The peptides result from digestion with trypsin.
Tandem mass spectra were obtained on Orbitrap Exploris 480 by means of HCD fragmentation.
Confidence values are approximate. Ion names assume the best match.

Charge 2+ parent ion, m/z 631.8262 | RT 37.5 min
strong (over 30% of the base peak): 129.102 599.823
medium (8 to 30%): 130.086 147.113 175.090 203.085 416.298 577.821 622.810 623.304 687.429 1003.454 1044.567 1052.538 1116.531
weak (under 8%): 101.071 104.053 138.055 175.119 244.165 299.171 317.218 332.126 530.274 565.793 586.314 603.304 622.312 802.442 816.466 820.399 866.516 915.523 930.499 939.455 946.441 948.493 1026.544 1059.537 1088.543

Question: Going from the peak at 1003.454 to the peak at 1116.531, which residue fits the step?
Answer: The gap is 113.077, which matches leucine or isoleucine (L/I), residue mass 113.084.

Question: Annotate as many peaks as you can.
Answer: y1 +K = 147.113; y3 +GI = 317.218; y7 = 802.442; y8 +L = 915.523; y9 +E = 1044.567; b9 = 1003.454; b10 +I = 1116.531; y1-H2O = 129.102; y1-NH3 = 130.086; b9-CH4SO = 939.455; b10-CH4SO = 1052.538; a10 = 1088.543; precursor-CH4SO++ = 599.823; precursor-NH3++ = 623.304; immonium M = 104.053

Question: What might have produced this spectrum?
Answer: AM[+15.9949]ELAREEGIK, high
Further peaks fit a co-eluting peptide: MAENEGVDIRK (2+, m/z 631.31): b2 = 203.085; b3 = 332.126; y3 = 416.298; y8 = 930.499; y9 = 1059.537